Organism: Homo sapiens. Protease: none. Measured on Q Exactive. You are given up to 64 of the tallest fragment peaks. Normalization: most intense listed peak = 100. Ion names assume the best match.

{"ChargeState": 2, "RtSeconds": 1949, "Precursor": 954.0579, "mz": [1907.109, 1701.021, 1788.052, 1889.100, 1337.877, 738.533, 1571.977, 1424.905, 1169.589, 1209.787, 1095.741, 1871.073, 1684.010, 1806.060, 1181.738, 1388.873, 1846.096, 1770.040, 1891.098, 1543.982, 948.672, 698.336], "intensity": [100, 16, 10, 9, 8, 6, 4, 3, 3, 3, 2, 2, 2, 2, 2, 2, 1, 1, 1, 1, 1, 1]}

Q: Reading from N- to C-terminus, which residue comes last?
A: T, that is, threonine.

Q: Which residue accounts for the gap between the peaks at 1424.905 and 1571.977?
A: They sit 147.072 apart, and that matches phenylalanine (F) (residue mass 147.068).

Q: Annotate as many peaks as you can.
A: 698.336 = y6, 1169.589 = y10, 738.533 = b6, 948.672 = b8 +PL, 1095.741 = b9 +F, 1209.787 = b10 +N, 1337.877 = b11 +K, 1424.905 = b12 +S, 1571.977 = b13 +F, 1701.021 = b14 +E, 1788.052 = b15 +S, 1770.040 = b15-18, 1543.982 = a13, 1907.109 = prec

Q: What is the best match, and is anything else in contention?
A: {"LVKRLKPLFNKSFEST": "very high, 99%"}

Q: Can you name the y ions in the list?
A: y6 and y10.

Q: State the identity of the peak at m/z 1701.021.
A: The ion observed at m/z 1701.021 is b14. It represents the first 14 residues (LVKRLKPLFNKSFE), charge 1+.

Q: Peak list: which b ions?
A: b6, b8, b9, b10, b11, b12, b13, b14 and b15.